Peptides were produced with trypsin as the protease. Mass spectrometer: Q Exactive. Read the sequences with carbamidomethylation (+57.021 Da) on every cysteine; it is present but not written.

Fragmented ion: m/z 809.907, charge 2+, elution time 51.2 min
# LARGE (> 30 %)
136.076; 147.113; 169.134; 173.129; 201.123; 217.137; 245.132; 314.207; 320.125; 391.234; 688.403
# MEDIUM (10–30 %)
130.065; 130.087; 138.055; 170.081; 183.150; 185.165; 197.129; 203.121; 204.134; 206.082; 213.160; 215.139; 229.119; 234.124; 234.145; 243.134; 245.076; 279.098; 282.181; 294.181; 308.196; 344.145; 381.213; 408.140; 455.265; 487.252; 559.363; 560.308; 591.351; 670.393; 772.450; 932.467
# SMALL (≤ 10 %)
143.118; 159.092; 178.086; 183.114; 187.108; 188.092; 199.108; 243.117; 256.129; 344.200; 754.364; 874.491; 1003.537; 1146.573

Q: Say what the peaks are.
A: 217.137 (a2), 688.403 (y6), 245.132 (b2), 147.113 (y1), 344.145 (internal VED), 130.087 (y1-NH3), 381.213 (y3), 308.196 (internal PPI), 591.351 (y5), 932.467 (y8), 455.265 (internal PPIF), 234.145 (y2), 670.393 (y6-H2O), 344.200 (b3), 1146.573 (y10)

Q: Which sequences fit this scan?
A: IMVEDVDEPPIFSK
Probability correct: 99%

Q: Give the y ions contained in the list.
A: y1, y2, y3, y5, y6, y8 and y10.

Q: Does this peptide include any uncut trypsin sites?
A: No.

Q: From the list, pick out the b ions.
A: b2 and b3.